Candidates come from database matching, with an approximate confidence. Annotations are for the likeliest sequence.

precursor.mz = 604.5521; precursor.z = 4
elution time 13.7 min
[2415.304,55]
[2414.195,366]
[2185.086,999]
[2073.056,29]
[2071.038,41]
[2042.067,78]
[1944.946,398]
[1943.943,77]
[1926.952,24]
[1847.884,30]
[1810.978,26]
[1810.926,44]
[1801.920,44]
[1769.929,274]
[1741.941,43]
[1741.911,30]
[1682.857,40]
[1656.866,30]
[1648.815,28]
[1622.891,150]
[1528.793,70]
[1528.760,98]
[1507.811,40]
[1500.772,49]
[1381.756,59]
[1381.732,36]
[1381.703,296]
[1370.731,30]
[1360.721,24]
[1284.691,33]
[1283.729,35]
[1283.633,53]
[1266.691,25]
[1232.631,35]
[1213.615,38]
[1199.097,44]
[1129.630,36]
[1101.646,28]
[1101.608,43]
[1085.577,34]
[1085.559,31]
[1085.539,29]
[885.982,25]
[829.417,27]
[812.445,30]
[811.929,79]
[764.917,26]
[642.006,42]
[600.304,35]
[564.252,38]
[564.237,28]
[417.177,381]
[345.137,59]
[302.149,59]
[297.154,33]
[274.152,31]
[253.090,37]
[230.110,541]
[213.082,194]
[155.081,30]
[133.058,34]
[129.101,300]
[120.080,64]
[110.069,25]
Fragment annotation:
- 110.069: H immonium
- 120.080: F immonium
- 133.058: y1
- 213.082: y2-NH3
- 230.110: y2
- 297.154: internal PAQ
- 302.149: internal FPG
- 345.137: y3
- 417.177: internal DFPG
- 600.304: precursor-NH3++++
- 642.006: b18+++
- 811.929: b15++
- 1370.731: b13
- 1507.811: b14
- 1622.891: b15
- 1741.911: a16
- 1769.929: b16
- 2071.038: b19
Match: (ac)-AKPAQGAKYRGSIHDFPGFDPN
Confidence: very likely
Elemental formula: C109H159N31O32
Precursor error: +1.1 ppm
Share of listed intensity explained: 35%
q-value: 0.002
Protein: Annexin A6 (ANXA6, P08133)
Position in protein: 2-23
Taxon: Homo sapiens
Observed mass: 2414.179 Da

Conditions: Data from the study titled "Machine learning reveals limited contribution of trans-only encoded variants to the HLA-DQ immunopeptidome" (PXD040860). Species sampled: Homo sapiens. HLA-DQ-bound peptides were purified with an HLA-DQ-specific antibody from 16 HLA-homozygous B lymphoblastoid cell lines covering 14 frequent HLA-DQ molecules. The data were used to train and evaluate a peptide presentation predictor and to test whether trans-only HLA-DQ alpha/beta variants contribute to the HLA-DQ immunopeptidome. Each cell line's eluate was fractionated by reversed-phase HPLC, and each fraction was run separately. Conditions of this sample: run type: fraction series; strain: IHW09060; material: HLA-homozygous B lymphoblastoid cells; medium: RPMI with 15% fetal bovine serum and sodium pyruvate; extract: HLA-DQ-bound peptides (SPVL3 antibody affinity eluate); fraction: RP-HPLC fraction 21. Data were acquired on peptides that had not been treated with a protease. Run on TripleTOF 5600.